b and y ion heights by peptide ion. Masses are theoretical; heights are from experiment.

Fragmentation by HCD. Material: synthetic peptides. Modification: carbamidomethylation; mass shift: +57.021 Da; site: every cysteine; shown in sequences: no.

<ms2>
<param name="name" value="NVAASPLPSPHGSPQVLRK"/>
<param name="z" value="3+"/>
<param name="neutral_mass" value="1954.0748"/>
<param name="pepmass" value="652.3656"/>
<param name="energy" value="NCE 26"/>
<peakList>
<ion mz="147.113" intensity="0.04" ann="y(1)"/>
<ion mz="214.119" intensity="0.29" ann="b(2)"/>
<ion mz="285.156" intensity="0.18" ann="b(3)"/>
<ion mz="356.193" intensity="0.08" ann="b(4)"/>
<ion mz="443.225" intensity="0.05" ann="b(5)"/>
<ion mz="559.825" intensity="0.05" ann="y(10)^2"/>
<ion mz="756.936" intensity="0.46" ann="y(14)^2"/>
<ion mz="800.452" intensity="0.37" ann="y(15)^2"/>
<ion mz="835.970" intensity="0.43" ann="y(16)^2"/>
<ion mz="871.489" intensity="1.00" ann="y(17)^2"/>
<ion mz="1302.728" intensity="0.02" ann="y(12)"/>
</peakList>
</ms2>

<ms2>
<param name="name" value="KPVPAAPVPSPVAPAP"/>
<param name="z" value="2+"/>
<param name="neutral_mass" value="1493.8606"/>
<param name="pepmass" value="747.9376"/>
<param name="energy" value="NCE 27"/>
<peakList>
<ion mz="116.071" intensity="0.17" ann="y(1)"/>
<ion mz="187.108" intensity="0.07" ann="y(2)"/>
<ion mz="226.155" intensity="0.01" ann="b(2)"/>
<ion mz="284.160" intensity="0.85" ann="y(3)"/>
<ion mz="325.223" intensity="0.04" ann="b(3)"/>
<ion mz="355.198" intensity="0.19" ann="y(4)"/>
<ion mz="422.276" intensity="0.01" ann="b(4)"/>
<ion mz="472.782" intensity="0.02" ann="b(10)^2"/>
<ion mz="493.313" intensity="0.02" ann="b(5)"/>
<ion mz="521.308" intensity="0.06" ann="b(11)^2"/>
<ion mz="551.319" intensity="0.06" ann="y(6)"/>
<ion mz="564.350" intensity="0.08" ann="b(6)"/>
<ion mz="570.842" intensity="0.12" ann="b(12)^2"/>
<ion mz="606.361" intensity="0.22" ann="b(13)^2"/>
<ion mz="654.887" intensity="0.17" ann="b(14)^2"/>
<ion mz="690.406" intensity="0.14" ann="b(15)^2"/>
<ion mz="735.404" intensity="0.05" ann="y(8)"/>
<ion mz="760.472" intensity="0.19" ann="b(8)"/>
<ion mz="931.525" intensity="0.03" ann="y(10)"/>
<ion mz="944.556" intensity="0.14" ann="b(10)"/>
<ion mz="1140.678" intensity="0.24" ann="b(12)"/>
<ion mz="1170.652" intensity="0.01" ann="y(13)"/>
<ion mz="1211.715" intensity="1.00" ann="b(13)"/>
<ion mz="1379.805" intensity="0.04" ann="b(15)"/>
</peakList>
</ms2>

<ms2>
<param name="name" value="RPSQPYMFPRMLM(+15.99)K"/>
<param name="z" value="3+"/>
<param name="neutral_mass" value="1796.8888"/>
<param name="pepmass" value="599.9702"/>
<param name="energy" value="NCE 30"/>
<peakList>
<ion mz="147.113" intensity="0.53" ann="y(1)"/>
<ion mz="235.130" intensity="0.08" ann="b(4)^2"/>
<ion mz="254.161" intensity="0.07" ann="b(2)"/>
<ion mz="283.656" intensity="0.33" ann="b(5)^2"/>
<ion mz="294.148" intensity="0.12" ann="y(2)"/>
<ion mz="365.188" intensity="0.22" ann="b(6)^2"/>
<ion mz="396.217" intensity="0.17" ann="y(6)^2"/>
<ion mz="430.708" intensity="0.17" ann="b(7)^2"/>
<ion mz="469.252" intensity="1.00" ann="b(4)"/>
<ion mz="469.751" intensity="0.08" ann="y(7)^2"/>
<ion mz="504.242" intensity="0.04" ann="b(8)^2"/>
<ion mz="535.271" intensity="0.09" ann="y(8)^2"/>
<ion mz="630.819" intensity="0.16" ann="b(10)^2"/>
<ion mz="665.329" intensity="0.05" ann="y(10)^2"/>
<ion mz="696.339" intensity="0.22" ann="b(11)^2"/>
<ion mz="729.359" intensity="0.56" ann="y(11)^2"/>
<ion mz="729.368" intensity="0.56" ann="b(6)"/>
<ion mz="752.881" intensity="0.64" ann="b(12)^2"/>
<ion mz="791.427" intensity="0.44" ann="y(6)"/>
<ion mz="821.401" intensity="0.06" ann="y(13)^2"/>
<ion mz="826.399" intensity="0.43" ann="b(13)^2"/>
<ion mz="860.408" intensity="0.46" ann="b(7)"/>
<ion mz="938.495" intensity="0.23" ann="y(7)"/>
<ion mz="1007.477" intensity="0.08" ann="b(8)"/>
<ion mz="1069.536" intensity="0.25" ann="y(8)"/>
</peakList>
</ms2>

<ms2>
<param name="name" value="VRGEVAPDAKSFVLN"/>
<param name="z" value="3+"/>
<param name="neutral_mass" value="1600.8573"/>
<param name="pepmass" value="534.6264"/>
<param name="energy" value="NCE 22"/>
<peakList>
<ion mz="133.061" intensity="1.00" ann="y(1)"/>
<ion mz="246.145" intensity="0.27" ann="y(2)"/>
<ion mz="256.177" intensity="0.01" ann="b(2)"/>
<ion mz="271.158" intensity="0.01" ann="b(5)^2"/>
<ion mz="306.677" intensity="0.11" ann="b(6)^2"/>
<ion mz="345.213" intensity="0.01" ann="y(3)"/>
<ion mz="355.203" intensity="0.02" ann="b(7)^2"/>
<ion mz="389.727" intensity="0.01" ann="y(7)^2"/>
<ion mz="412.717" intensity="0.01" ann="b(8)^2"/>
<ion mz="442.241" intensity="0.04" ann="b(4)"/>
<ion mz="448.235" intensity="0.02" ann="b(9)^2"/>
<ion mz="492.282" intensity="0.01" ann="y(4)"/>
<ion mz="495.766" intensity="0.68" ann="y(9)^2"/>
<ion mz="512.283" intensity="0.01" ann="b(10)^2"/>
<ion mz="531.285" intensity="0.03" ann="y(10)^2"/>
<ion mz="541.309" intensity="0.21" ann="b(5)"/>
<ion mz="555.799" intensity="0.02" ann="b(11)^2"/>
<ion mz="579.314" intensity="0.01" ann="y(5)"/>
<ion mz="612.346" intensity="0.75" ann="b(6)"/>
<ion mz="629.333" intensity="0.08" ann="b(12)^2"/>
<ion mz="678.867" intensity="0.47" ann="b(13)^2"/>
<ion mz="707.409" intensity="0.02" ann="y(6)"/>
<ion mz="709.399" intensity="0.01" ann="b(7)"/>
<ion mz="735.409" intensity="0.75" ann="b(14)^2"/>
<ion mz="778.446" intensity="0.03" ann="y(7)"/>
<ion mz="824.426" intensity="0.04" ann="b(8)"/>
<ion mz="893.473" intensity="0.03" ann="y(8)"/>
<ion mz="895.463" intensity="0.06" ann="b(9)"/>
<ion mz="990.525" intensity="0.08" ann="y(9)"/>
<ion mz="1023.558" intensity="0.01" ann="b(10)"/>
<ion mz="1110.590" intensity="0.01" ann="b(11)"/>
</peakList>
</ms2>

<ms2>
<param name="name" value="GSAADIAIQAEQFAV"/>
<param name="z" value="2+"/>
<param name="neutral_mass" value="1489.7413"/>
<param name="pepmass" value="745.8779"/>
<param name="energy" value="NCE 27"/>
<peakList>
<ion mz="118.086" intensity="0.20" ann="y(1)"/>
<ion mz="189.123" intensity="0.29" ann="y(2)"/>
<ion mz="216.098" intensity="0.04" ann="b(3)"/>
<ion mz="287.135" intensity="0.08" ann="b(4)"/>
<ion mz="336.192" intensity="0.09" ann="y(3)"/>
<ion mz="402.162" intensity="0.20" ann="b(5)"/>
<ion mz="464.250" intensity="0.07" ann="y(4)"/>
<ion mz="515.246" intensity="0.37" ann="b(6)"/>
<ion mz="586.283" intensity="0.36" ann="b(7)"/>
<ion mz="593.293" intensity="0.42" ann="y(5)"/>
<ion mz="664.330" intensity="0.07" ann="y(6)"/>
<ion mz="699.367" intensity="0.26" ann="b(8)"/>
<ion mz="792.389" intensity="0.13" ann="y(7)"/>
<ion mz="827.426" intensity="0.08" ann="b(9)"/>
<ion mz="898.463" intensity="0.11" ann="b(10)"/>
<ion mz="905.473" intensity="0.07" ann="y(8)"/>
<ion mz="976.510" intensity="0.04" ann="y(9)"/>
<ion mz="1027.505" intensity="0.08" ann="b(11)"/>
<ion mz="1155.564" intensity="0.23" ann="b(12)"/>
<ion mz="1204.621" intensity="1.00" ann="y(11)"/>
<ion mz="1302.632" intensity="0.07" ann="b(13)"/>
</peakList>
</ms2>